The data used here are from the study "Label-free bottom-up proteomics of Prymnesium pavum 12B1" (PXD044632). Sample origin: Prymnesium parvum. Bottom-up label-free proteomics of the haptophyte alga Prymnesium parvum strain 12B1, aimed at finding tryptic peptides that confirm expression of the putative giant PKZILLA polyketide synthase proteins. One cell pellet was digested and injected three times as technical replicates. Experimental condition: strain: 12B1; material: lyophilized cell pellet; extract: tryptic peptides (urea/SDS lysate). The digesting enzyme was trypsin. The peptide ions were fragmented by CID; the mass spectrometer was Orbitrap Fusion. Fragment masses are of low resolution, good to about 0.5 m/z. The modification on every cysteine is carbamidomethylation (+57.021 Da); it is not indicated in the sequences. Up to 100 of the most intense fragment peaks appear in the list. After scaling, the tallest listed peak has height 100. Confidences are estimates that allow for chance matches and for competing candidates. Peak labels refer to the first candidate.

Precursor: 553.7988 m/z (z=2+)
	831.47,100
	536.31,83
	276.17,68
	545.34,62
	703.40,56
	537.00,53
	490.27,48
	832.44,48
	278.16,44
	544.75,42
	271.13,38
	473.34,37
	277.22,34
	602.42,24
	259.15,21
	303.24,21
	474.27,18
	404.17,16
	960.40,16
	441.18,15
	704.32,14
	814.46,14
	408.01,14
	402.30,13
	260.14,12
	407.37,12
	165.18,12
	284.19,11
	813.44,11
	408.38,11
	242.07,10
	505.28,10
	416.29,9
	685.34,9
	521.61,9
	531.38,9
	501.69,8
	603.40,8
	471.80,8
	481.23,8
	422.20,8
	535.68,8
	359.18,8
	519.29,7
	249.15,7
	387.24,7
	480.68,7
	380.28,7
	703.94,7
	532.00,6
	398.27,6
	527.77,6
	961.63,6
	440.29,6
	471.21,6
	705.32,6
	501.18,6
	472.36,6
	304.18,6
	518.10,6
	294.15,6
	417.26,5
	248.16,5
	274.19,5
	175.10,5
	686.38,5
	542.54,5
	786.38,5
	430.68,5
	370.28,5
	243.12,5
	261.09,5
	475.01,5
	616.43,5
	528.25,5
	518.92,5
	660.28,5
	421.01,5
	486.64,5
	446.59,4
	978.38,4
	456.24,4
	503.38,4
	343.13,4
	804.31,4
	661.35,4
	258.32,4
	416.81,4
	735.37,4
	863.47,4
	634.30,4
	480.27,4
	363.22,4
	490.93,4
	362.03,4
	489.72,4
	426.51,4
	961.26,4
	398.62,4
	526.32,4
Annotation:
- 831.47: y7
- 276.17: b2
- 703.40: y6
- 832.44: y7 isotope
- 544.75: precursor-H2O++
- 473.34: y4
- 602.42: y5
- 259.15: b2-NH3
- 303.24: y2
- 404.17: b3
- 960.40: b8
- 814.46: y7-NH3
- 402.30: y3
- 407.37: y7-H2O++
- 813.44: y7-H2O
- 505.28: b4
- 416.29: y7++
- 603.40: y5 isotope
- 387.24: b3-NH3
- 248.16: a2
- 786.38: b7-H2O
- 804.31: b7
- 634.30: b5
- 961.26: b8 isotope
Interpretation: FQQTEAVRK (99%)
Theoretical neutral mass: 1105.5880 Da | Mass error: -4.5 ppm | Protein's organism: Prymnesium parvum